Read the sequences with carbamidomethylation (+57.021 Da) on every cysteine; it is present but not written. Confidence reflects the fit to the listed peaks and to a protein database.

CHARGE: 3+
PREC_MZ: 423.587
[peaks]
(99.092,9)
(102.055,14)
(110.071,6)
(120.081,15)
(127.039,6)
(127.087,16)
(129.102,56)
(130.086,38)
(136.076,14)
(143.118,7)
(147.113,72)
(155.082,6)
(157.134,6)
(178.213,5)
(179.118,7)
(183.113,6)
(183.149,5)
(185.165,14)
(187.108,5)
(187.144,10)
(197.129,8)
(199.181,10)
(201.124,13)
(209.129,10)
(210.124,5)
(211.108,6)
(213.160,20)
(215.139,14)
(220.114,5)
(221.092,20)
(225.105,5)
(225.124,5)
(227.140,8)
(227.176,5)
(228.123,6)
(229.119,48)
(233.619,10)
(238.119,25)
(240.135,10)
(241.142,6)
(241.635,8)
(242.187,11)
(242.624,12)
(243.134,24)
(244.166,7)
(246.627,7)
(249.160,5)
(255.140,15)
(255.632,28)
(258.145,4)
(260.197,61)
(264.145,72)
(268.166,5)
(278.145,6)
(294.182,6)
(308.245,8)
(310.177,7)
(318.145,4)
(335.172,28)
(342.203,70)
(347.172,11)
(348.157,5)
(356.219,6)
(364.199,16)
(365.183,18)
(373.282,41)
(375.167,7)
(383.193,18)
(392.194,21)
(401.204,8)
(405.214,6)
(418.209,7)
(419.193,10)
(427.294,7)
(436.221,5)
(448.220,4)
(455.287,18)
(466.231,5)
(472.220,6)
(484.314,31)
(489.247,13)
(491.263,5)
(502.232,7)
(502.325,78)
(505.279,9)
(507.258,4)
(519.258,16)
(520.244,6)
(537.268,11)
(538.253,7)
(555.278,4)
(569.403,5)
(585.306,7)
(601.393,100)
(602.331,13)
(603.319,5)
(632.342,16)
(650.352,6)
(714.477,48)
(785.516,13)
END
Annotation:
147.11,y1 +K
260.20,y2 +L
373.28,y3 +I
187.14,y3++
502.33,y4 +E
601.39,y5 +V
714.48,y6 +I
555.28,b6
129.10,y1-H2O
130.09,y1-NH3
242.19,y2-H2O
484.31,y4-H2O
238.12,b3-H2O
537.27,b6-H2O
650.35,b7-H2O
342.20,int(IVE)
356.22,int(EIL)
455.29,int(IIVE)
102.06,imm. E
Plausible peptides:
1. [Acetyl]-GVGEGIIVEILK, 99%
Modified residues: acetylation on the N-terminus | Molecular formula: C58H101N13O18 | Share of listed intensity explained: 45% | Cleavages seen: 6 of 11 | Measured neutral mass: 1267.739 Da | Residues whose order the peaks leave open: G1-I6

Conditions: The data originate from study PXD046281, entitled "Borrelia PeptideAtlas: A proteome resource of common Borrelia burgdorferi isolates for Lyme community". Derived from Borreliella burgdorferi. Recorded for this sample: run type: fraction series; strain: B31-5A4; extract: total proteome, high pH reversed-phase fractionation; fraction: fraction 11.